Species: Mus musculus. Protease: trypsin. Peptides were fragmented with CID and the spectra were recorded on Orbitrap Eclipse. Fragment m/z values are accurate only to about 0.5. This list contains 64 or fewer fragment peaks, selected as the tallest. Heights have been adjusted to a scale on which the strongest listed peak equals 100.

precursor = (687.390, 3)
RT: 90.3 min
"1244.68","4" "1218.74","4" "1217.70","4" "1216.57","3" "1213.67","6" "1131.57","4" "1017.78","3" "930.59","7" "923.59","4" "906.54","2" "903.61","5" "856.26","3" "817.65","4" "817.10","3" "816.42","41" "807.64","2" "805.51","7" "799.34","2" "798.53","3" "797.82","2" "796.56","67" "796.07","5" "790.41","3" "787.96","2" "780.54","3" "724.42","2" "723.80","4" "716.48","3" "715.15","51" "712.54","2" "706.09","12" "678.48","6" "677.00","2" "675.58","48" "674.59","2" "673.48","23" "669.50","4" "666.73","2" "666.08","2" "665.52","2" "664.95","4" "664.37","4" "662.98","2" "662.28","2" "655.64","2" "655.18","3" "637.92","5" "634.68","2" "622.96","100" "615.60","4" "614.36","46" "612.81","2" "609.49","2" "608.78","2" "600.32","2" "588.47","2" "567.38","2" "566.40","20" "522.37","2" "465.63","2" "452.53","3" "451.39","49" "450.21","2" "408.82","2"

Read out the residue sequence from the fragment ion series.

A neutral mass of 2059.148 Da follows from the precursor at m/z 687.390 with charge 3+.

y ladder (C-terminus first), start = water + proton (19.018):
y1 451.39: +432.37 = K(+304.21)
y2 614.36: +162.97 = Y
y4 816.42: +202.06 = a gap consistent with A + M, or D + S, or T + T
Step from the final y ion to the whole peptide (MH+): 1243.74 = residues not identified by this step

b series, read from the N-terminus, beginning at a proton (1.007):
b? 675.58: +674.57 = residues not identified by this step
b? 790.41: +114.83 = D
b? 903.61: +113.20 = L/I
b? 1131.57: +227.96 = a gap consistent with D + L/I, or E + V, or M + P, or N + N
b? 1244.68: +113.11 = L/I

Sequence with mass gaps: (674.57 Da)DL(227.96 Da)L(202.06 Da)YK[TMTpro]. Each L may be isoleucine.

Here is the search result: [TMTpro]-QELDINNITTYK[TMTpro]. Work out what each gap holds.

The gap of 674.57 is [TMTpro]-QEL, calculated 674.392.
The gap of 227.96 is NN, calculated 228.086.
The gap of 202.06 is TT, calculated 202.095.
Its calculated mass is 2059.145 Da, and the precursor gives 2059.148.

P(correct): 99%
Explained peaks: {"y1+": 451.39, "y1+ isotope": 452.53, "y6++": 522.37, "b7++": 566.40, "y2+": 614.36, "b8++": 622.96, "b9++": 673.48, "b3+": 675.58, "b10-H2O++ or y3+": 715.15, "b4+": 790.41, "b11-H2O++": 796.56, "y4-H2O+": 798.53, "y4-H2O+ isotope": 799.34, "y4+": 816.42, "b5+": 903.61, "b7+": 1131.57, "b8+": 1244.68}